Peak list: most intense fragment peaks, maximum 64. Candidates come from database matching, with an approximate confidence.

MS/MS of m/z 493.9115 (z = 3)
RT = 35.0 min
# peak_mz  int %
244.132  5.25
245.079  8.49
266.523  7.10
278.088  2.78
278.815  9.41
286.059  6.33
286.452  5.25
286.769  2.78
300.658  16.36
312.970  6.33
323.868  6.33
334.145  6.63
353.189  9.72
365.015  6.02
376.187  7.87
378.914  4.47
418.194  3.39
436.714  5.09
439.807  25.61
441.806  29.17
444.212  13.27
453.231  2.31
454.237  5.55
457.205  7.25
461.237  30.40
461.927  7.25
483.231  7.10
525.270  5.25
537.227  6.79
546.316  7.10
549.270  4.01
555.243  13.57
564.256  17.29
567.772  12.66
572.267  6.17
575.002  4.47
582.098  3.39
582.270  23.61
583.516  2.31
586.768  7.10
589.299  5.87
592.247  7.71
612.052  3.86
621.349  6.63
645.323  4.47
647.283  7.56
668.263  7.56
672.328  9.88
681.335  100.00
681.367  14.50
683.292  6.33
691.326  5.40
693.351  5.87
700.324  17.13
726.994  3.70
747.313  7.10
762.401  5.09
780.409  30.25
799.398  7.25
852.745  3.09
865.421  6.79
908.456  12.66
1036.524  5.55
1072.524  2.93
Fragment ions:
b2	244.132
internal DE	245.079
b4	444.212
y3	453.231
internal EAQQ	457.205
b5-NH3	555.243
y4-H2O	564.256
b5	572.267
y4	582.270
a6	672.328
y5	681.335
b6-NH3	683.292
b6	700.324
y6-H2O	762.401
y6	780.409
b7	799.398
y7	908.456
y8	1036.524
Proposed sequence: KDEAQQVVEMFR
Confidence: confident
Alternative assignments: none
Modified residues: none; Theoretical neutral mass: 1478.7188 Da; Intensity explained: 45%; Protein's organism: Brucella abortus; Precursor neutral mass: 1478.713 Da; Stretches of unproven order: K1-D2, E3-A4, M10-R12

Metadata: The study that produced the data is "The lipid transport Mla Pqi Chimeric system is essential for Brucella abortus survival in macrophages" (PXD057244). Source organism: Brucella abortus. Sample conditions: material: cell lysate; extract: Strep-tag affinity pull-down of MpcA (MagStrep XT beads). Cleaved with trypsin. Spectrometer: timsTOF Pro.